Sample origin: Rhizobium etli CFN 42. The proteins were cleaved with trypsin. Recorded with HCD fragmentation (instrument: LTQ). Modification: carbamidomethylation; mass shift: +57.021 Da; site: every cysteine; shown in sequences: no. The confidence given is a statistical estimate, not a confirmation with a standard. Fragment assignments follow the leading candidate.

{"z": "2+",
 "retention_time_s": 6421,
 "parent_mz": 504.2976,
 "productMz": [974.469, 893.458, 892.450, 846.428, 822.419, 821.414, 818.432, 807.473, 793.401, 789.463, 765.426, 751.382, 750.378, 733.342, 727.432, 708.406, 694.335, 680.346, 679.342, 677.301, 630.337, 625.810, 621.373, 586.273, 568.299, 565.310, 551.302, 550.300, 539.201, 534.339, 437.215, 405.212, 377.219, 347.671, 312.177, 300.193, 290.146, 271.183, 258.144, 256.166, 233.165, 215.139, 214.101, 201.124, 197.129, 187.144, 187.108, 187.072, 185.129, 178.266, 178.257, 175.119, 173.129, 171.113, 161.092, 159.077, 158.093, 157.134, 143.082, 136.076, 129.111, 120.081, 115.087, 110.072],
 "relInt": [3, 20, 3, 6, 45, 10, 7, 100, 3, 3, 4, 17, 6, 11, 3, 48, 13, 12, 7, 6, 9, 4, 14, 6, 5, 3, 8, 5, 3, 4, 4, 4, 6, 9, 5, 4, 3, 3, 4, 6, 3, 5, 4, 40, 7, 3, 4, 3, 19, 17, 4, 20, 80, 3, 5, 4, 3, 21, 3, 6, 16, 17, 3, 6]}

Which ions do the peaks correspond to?
- y7, 807.473
- a2, 173.129
- y6, 708.406
- b2, 201.124
- y1, 175.119
- Imm-F, 120.081
- y5, 621.373
- y4, 534.339
- internal VS, 187.108
- b3, 300.193
- y7-H2O, 789.463
- y1-NH3, 158.093

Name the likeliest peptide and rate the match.
  TVVSSFVLR | 99%
Likely co-fragmented peptide: LAAAELFDR [z=2] - b2 185.129, b3 256.166, y2 290.146, y3 437.215, y4 550.300, y5 679.342, y6 750.378, y7 821.414, y8 892.450